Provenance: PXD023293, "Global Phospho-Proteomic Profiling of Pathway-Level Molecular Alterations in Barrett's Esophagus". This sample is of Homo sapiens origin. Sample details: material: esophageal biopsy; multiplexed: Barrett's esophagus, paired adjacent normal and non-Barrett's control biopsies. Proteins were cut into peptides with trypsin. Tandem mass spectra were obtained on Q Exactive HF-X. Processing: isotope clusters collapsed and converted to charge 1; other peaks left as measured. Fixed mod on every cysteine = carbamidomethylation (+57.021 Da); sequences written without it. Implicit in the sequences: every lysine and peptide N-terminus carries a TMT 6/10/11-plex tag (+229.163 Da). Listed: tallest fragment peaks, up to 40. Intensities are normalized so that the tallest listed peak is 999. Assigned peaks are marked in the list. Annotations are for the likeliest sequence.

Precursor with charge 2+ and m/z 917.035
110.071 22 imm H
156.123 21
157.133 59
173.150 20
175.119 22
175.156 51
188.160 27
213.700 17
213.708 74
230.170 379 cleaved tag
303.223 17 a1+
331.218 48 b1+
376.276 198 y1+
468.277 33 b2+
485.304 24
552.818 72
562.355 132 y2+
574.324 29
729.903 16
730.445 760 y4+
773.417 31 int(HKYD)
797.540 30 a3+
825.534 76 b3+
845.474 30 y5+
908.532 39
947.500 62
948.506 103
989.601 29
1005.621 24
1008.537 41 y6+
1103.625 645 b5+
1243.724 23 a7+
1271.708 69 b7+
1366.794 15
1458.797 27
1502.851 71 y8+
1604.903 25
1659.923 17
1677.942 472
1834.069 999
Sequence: THKYDPAWK
Posterior probability: 0.99
Other contenders: none found
Calculated monoisotopic mass: 1832.0553 Da; Intensity explained: 54%; Backbone bonds with an ion: 7 of 8; Protein's organism: Homo sapiens; Residues whose order the peaks leave open: P6-A7